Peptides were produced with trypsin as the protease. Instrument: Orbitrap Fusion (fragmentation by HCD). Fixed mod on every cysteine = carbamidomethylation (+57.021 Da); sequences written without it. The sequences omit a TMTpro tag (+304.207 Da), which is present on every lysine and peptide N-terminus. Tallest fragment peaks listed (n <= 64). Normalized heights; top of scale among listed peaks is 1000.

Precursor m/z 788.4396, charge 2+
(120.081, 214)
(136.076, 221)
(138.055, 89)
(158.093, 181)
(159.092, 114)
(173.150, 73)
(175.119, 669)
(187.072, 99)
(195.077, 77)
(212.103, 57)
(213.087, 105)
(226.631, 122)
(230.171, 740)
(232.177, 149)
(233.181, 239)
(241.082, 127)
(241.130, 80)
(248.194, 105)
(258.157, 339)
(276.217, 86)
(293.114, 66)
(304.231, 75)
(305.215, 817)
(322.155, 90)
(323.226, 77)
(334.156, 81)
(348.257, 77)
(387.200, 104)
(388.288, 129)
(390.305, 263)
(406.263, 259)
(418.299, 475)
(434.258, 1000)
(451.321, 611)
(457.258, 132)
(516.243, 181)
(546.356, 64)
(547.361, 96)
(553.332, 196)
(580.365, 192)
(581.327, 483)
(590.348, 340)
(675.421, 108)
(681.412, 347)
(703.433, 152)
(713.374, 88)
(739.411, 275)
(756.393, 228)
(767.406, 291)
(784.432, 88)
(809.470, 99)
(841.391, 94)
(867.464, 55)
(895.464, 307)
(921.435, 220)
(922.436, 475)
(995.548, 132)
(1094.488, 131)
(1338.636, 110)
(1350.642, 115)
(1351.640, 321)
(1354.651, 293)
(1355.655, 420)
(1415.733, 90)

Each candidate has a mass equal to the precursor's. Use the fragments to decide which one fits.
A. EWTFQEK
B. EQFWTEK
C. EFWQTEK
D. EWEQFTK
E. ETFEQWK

C - EFWQTEK. Counting the matched b and y ions gives 3 for A, 5 for B, 9 for C, 2 for D and 2 for E.

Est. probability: 98%
Explained peaks:
120.081,imm F
159.092,imm W
305.215,intact tag
406.263,a1
434.258,b1
451.321,y1
553.332,a2
580.365,y2
581.327,b2
681.412,y3
739.411,a3
767.406,b3
809.470,y4
895.464,b4
995.548,y5